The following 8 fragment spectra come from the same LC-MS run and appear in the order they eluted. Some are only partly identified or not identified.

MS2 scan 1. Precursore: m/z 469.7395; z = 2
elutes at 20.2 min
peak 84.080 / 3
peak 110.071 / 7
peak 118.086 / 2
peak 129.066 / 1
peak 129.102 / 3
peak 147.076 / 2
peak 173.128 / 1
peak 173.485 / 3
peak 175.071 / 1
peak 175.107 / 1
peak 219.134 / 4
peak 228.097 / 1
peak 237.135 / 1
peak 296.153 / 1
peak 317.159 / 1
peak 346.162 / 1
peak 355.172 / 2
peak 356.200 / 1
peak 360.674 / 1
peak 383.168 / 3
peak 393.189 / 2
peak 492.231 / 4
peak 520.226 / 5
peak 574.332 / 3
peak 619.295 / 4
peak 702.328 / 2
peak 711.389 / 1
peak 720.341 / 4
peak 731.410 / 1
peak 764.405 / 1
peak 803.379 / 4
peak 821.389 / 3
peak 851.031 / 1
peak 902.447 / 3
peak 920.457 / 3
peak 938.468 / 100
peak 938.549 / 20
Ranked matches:
1. SSAHHVTTV: probable
Mods: none | Mass error: +2.9 ppm
Peaks accounted for: y1 = 118.086, y2 = 219.134, y7 = 764.405, b2 = 175.071, b4 = 383.168, b5 = 520.226, b6 = 619.295, b7 = 720.341, b7++ = 360.674, b8 = 821.389, b3-H2O = 228.097, b7-H2O = 702.328, b8-H2O = 803.379, a2 = 147.076, a4 = 355.172, a5 = 492.231, precursor = 938.468, internal AHH = 346.162, H immonium = 110.071

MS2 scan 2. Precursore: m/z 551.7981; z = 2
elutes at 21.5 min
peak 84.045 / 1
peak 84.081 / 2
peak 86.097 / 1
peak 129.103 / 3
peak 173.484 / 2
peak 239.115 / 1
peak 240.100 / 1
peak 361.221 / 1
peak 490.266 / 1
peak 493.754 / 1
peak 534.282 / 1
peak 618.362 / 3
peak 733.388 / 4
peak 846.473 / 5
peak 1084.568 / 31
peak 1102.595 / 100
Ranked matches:
1. QQLDKERSV: probable
Mods: none | Mass error: +3.5 ppm
Peaks accounted for: y3 = 361.221, y4 = 490.266, y5 = 618.362, y6 = 733.388, y7 = 846.473, b2-H2O = 239.115, b2-NH3 = 240.100, precursor = 1102.595, E-H2O immonium = 84.045, K-NH3 immonium = 84.081, L/I immonium = 86.097

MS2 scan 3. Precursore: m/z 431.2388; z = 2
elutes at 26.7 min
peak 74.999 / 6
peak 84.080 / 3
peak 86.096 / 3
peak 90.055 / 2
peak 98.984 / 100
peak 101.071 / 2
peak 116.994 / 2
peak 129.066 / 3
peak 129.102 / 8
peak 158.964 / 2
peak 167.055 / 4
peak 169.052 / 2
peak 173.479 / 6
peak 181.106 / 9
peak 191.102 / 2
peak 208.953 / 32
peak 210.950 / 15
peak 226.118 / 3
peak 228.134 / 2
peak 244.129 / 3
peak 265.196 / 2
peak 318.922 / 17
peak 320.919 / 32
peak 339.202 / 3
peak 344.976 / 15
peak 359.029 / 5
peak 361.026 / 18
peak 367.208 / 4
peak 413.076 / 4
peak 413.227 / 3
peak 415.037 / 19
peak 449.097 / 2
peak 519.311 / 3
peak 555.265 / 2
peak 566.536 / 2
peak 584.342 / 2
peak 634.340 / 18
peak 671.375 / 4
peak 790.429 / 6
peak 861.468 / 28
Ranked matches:
1. AGVDKISTA: probable
Mods: none | Mass error: +3.1 ppm
Peaks accounted for: y1 = 90.055, y2 = 191.102, y5 = 519.311, y6 = 634.340, y7++ = 367.208, y8 = 790.429, b2 = 129.066, b3 = 228.134, b6 = 584.342, b7 = 671.375, a2 = 101.071, precursor = 861.468, K-NH3 immonium = 84.080, L/I immonium = 86.096

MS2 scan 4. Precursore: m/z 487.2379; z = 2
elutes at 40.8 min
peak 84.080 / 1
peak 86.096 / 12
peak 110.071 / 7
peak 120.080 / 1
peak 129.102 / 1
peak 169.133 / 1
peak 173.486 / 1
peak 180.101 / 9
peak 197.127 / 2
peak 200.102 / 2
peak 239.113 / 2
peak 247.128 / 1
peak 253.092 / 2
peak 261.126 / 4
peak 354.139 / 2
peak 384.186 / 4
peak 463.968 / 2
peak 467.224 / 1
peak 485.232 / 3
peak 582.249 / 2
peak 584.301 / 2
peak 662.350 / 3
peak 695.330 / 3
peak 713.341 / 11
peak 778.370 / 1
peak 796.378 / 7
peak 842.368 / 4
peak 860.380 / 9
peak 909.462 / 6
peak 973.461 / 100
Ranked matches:
1. LM[Oxidation]EVTHDL: confident
Mods: oxidation on M2 | Mass error: +2.7 ppm
Peaks accounted for: y2 = 247.128, y3 = 384.186, y4 = 485.232, y5 = 584.301, y6 = 713.341, y7 = 860.380, b2 = 261.126, b7 = 842.368, y4-H2O = 467.224, y6-H2O = 695.330, y7-CH4SO = 796.378, b2-CH4SO = 197.127, b7-CH4SO = 778.370, precursor = 973.461, internal THD = 354.139, L/I immonium = 86.096, H immonium = 110.071

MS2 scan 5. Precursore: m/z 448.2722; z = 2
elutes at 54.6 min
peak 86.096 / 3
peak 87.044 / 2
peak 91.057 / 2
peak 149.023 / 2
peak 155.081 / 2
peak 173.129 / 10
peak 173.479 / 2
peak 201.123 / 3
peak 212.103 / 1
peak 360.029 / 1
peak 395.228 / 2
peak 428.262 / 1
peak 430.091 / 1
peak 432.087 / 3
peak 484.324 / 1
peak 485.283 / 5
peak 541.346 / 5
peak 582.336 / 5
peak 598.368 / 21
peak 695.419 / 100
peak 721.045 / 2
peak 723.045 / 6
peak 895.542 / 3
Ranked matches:
1. SIPGGPVRL: probable
Mods: none | Mass error: +1.3 ppm
Peaks accounted for: y4 = 484.324, y5 = 541.346, y6 = 598.368, y7 = 695.419, b2 = 201.123, a2 = 173.129, precursor = 895.542, internal PG = 155.081, internal PGG = 212.103, L/I immonium = 86.096

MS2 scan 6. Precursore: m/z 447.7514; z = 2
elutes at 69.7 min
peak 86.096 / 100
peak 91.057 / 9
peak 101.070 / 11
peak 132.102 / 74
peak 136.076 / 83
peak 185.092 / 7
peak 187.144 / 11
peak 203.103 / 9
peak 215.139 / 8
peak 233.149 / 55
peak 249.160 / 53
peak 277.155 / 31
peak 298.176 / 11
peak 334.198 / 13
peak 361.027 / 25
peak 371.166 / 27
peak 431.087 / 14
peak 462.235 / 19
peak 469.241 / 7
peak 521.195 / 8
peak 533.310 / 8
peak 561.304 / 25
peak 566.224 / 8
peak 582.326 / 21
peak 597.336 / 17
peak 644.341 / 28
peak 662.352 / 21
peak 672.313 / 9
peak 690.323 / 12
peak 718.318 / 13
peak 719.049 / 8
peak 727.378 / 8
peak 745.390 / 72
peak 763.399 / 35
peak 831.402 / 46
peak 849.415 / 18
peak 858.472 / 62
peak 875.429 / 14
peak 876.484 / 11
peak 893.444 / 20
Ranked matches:
1. YLGQVTTI: probable
Mods: none | Mass error: +2.7 ppm
Peaks accounted for: y1 = 132.102, y2 = 233.149, y3 = 334.198, b2 = 277.155, b4 = 462.235, b5 = 561.304, b6 = 662.352, b7 = 763.399, y2-H2O = 215.139, b6-H2O = 644.341, b7-H2O = 745.390, a2 = 249.160, a5 = 533.310, internal TT-H2O = 185.092, internal TT = 203.103, L/I immonium = 86.096, Q immonium = 101.070, Y immonium = 136.076

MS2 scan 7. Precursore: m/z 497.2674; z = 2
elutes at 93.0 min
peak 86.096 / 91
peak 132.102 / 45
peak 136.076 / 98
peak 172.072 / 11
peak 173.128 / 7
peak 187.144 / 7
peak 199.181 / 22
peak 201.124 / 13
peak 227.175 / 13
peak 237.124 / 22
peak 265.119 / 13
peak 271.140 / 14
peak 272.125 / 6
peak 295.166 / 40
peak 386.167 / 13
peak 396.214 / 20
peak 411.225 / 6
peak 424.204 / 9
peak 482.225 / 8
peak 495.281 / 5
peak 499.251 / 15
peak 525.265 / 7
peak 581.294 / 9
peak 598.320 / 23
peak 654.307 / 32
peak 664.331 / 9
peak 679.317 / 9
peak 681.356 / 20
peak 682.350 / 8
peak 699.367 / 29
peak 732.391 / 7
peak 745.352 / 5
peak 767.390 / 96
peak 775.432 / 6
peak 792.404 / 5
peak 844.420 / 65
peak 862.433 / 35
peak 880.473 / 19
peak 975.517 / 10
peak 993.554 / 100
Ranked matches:
1. NGVDLVTYI: confident
Mods: none | Mass error: +2.4 ppm
Peaks accounted for: y1 = 132.102, y2 = 295.166, y3 = 396.214, y4 = 495.281, b2 = 172.072, b3 = 271.140, b4 = 386.167, b5 = 499.251, b6 = 598.320, b7 = 699.367, b8 = 862.433, b5-NH3 = 482.225, b6-NH3 = 581.294, b7-H2O = 681.356, b8-H2O = 844.420, internal VT-CO = 173.128, internal VT = 201.124, internal TY-CO = 237.124, internal TY = 265.119, internal GVD = 272.125, L/I immonium = 86.096, Y immonium = 136.076

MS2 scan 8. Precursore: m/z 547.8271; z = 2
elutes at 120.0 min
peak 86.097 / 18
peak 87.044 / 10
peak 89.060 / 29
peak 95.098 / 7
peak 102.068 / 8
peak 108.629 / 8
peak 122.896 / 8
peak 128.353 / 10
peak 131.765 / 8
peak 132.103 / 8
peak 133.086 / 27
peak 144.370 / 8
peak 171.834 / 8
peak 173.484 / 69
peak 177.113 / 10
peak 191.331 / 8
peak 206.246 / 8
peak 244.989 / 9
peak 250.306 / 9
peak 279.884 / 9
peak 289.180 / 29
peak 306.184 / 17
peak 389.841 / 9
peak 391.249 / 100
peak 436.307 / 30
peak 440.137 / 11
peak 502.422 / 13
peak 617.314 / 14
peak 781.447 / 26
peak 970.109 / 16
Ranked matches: no confident match

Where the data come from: The origin of the sample is Homo sapiens. Sample details: run type: fraction series; strain: SK-N-MC expressing HLA-A*02:01; material: cells; health: Ewing sarcoma; treatment: untreated; extract: HLA class I peptides (bb7.2 immunoprecipitation); fraction: 9. The analysis was done without digesting the sample with a protease. Instrument = Orbitrap Fusion.